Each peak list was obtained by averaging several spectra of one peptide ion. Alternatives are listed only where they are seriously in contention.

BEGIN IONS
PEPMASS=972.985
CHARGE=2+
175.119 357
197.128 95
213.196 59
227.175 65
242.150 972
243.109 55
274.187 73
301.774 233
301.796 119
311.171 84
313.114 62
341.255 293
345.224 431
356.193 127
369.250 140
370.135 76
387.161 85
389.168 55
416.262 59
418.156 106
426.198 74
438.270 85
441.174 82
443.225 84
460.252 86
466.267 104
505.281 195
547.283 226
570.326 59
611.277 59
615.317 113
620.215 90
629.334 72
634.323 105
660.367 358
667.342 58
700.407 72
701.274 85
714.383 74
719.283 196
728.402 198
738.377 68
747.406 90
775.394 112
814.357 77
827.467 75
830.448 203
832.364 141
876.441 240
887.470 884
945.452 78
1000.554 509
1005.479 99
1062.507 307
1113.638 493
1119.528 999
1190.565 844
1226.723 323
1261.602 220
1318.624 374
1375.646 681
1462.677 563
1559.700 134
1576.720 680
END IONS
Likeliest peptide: AGLI(me)NSGGAAGGETDLSDAVR (99%)
Modified residues: methylation on I4
Intensity explained: 60%
Protein: Fructose-bisphosphate aldolase class 1 (fbaB, P0A991)
Location: 284-304
Annotation: 175.119 is y1, 242.150 is b3, 274.187 is y2, 341.255 is a4, 345.224 is y3, 369.250 is b4, 443.225 is y4-NH3, 460.252 is y4, 466.267 is b5-NH3, 547.283 is y5, 570.326 is b6, 660.367 is y6, 667.342 is b8-NH3, 738.377 is b9-NH3, 775.394 is y7, 876.441 is y8, 1005.479 is y9, 1062.507 is y10, 1119.528 is y11, 1190.565 is y12, 1261.602 is y13, 1318.624 is y14, 1375.646 is y15, 1462.677 is y16, 1559.700 is y17-NH3, 1576.720 is y17

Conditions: The sample was taken from Escherichia coli. Method used for fragmentation: HCD.